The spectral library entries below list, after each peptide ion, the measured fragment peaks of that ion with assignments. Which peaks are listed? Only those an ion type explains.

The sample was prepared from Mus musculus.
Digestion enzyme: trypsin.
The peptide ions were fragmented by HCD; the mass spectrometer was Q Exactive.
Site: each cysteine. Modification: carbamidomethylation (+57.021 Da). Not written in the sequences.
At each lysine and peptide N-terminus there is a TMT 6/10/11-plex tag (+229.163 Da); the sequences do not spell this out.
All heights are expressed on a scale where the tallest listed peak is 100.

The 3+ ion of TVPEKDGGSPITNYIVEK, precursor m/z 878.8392
136.076: 7 <imm Y> / 230.171: 100 <cleaved tag>
303.223: 16 <a1> / 331.218: 53 <b1>
376.276: 59 <y1> / 402.292: 17 <a2>
412.276: 10 <b2-H2O> / 430.287: 47 <b2>
487.309: 8 <y2-H2O> / 505.319: 44 <y2>
564.838: 51 <b6++> / 604.387: 53 <y3>
621.859: 11 <b8++> / 665.375: 22 <b9++>
699.389: 11 <internal PEKD> / 717.471: 26 <y4>
770.444: 12 <b11++> / 868.983: 7 <b13-H2O++>
873.168: 8 <parent-NH3+++> / 880.538: 13 <y5>
959.521: 10 <b14++> / 994.578: 10 <y6>
1095.624: 14 <y7> / 1103.114: 9 <y16++>
1305.769: 7 <y9> / 1306.768: 7 <y9 isotope>
Probability: 0.99